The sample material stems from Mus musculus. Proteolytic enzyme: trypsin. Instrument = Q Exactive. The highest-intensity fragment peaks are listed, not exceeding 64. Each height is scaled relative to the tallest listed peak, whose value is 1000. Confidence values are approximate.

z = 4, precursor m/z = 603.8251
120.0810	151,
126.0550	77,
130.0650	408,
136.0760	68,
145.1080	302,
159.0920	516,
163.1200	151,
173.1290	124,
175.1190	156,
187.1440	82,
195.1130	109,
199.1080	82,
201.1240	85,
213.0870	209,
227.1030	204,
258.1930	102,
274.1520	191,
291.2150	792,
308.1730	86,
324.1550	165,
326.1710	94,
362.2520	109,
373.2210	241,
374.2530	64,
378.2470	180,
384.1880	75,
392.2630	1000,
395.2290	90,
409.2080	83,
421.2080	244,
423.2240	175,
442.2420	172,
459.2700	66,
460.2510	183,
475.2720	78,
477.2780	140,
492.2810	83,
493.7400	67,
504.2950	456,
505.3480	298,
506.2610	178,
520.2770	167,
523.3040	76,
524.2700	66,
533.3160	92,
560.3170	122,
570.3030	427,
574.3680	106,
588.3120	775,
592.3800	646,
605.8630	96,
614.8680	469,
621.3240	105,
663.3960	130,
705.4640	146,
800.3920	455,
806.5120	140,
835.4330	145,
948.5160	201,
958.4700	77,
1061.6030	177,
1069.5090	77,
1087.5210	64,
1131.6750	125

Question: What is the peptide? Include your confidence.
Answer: [iTRAQ4plex]-EVSQPDWTPPPEVTLSLTK[iTRAQ4plex] 99%

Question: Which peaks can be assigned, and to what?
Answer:
- tag ion, 145.1080
- imm W, 159.0920
- int(VT-CO), 173.1290
- int(PP), 195.1130
- int(TP), 199.1080
- int(VT), 201.1240
- int(PD), 213.0870
- int(PE), 227.1030
- b1+, 274.1520
- y1+, 291.2150
- int(PPE), 324.1550
- int(PEV), 326.1710
- b2+, 373.2210
- y2-H2O+, 374.2530
- y2+, 392.2630
- int(PPPE), 421.2080
- int(PPEV), 423.2240
- b3-H2O+, 442.2420
- b3+, 460.2510
- y3+, 505.3480
- int(PPPEV), 520.2770
- int(PPEVT), 524.2700
- a4+, 560.3170
- b4-H2O+, 570.3030
- y4-H2O+, 574.3680
- b4+, 588.3120
- y4+, 592.3800
- y10-H2O++, 605.8630
- y10++, 614.8680
- int(PPPEVT), 621.3240
- y11++, 663.3960
- y5+, 705.4640
- b6+, 800.3920
- y6+, 806.5120
- b8-H2O+, 1069.5090
- b8+, 1087.5210
- y9+, 1131.6750